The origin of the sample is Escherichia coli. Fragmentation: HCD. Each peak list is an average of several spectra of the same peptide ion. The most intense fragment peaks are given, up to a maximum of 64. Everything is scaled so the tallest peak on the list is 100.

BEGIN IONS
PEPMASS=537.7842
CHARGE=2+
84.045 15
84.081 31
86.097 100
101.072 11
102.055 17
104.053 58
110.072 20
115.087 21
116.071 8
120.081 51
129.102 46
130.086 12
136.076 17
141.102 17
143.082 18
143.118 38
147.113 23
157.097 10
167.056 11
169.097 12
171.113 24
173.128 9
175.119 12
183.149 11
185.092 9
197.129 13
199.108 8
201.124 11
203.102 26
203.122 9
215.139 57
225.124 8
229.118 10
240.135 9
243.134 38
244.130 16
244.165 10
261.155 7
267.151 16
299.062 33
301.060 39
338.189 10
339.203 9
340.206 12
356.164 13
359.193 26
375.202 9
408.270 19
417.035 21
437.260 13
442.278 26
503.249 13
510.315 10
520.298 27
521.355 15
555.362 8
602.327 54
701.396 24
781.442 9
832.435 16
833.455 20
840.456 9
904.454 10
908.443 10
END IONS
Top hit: ELMVGGLNGGK (near certain)
Modified residues: none | Calculated mass: 1073.5539 Da | Matched intensity: 42% | Cleavages seen: 6 of 10 | Order not fixed by the main ion series: E1-L2, G5-L7
Fragment annotation: immonium E-H2O (84.045); immonium K-NH3 (84.081); immonium L/I (86.097); a1 (102.055); immonium M (104.053); y1-H2O (129.102); y1-NH3 (130.086); y1 (147.113); a2 (215.139); b2-H2O (225.124); b2 (243.134); y3-NH3 (244.130); y3 (261.155); b3-H2O (356.164); y4 (375.202); y7 (602.327); y8 (701.396); y9 (832.435)